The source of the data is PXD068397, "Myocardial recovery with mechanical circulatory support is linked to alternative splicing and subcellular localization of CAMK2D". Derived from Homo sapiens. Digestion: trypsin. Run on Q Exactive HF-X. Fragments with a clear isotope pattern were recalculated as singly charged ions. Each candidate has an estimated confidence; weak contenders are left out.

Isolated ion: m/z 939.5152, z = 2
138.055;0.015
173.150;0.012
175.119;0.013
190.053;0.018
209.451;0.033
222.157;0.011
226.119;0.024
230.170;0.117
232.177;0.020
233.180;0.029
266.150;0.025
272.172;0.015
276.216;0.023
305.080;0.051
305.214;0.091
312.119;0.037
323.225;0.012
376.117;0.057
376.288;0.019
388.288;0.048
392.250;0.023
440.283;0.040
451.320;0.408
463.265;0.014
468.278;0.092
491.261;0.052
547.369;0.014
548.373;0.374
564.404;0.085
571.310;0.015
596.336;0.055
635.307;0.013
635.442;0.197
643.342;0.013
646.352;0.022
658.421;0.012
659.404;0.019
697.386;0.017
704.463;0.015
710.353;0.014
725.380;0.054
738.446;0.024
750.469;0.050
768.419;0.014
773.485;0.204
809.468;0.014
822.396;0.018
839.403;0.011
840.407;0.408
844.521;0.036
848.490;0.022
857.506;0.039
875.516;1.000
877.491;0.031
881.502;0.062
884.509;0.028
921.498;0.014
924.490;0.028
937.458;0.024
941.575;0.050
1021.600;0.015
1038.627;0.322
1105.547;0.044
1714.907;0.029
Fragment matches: 451.320 y1, 548.373 y2, 773.485 y4, 844.521 y5, 941.575 y6, 1038.627 y7, 468.278 b1, 596.336 b2, 725.380 b3, 840.407 b4, 937.458 b5, 1105.547 b7, 658.421 y3-H2O, 659.404 y3-NH3, 1021.600 y7-NH3, 822.396 b4-H2O, 440.283 a1, 697.386 a3, 226.119 internal PQ, 266.150 internal PPA, 491.261 internal PPAPQ, 305.214 whole tag
Call: [+304.2071]-YQEDPPAPQPK[+304.2071]
Match confidence: near certain, 99%
Competing matches: none
Calculated monoisotopic mass: 1877.0180 Da; Cleavages seen: 9 of 10; Taxon: Homo sapiens; Order taken from the database: P8-Q9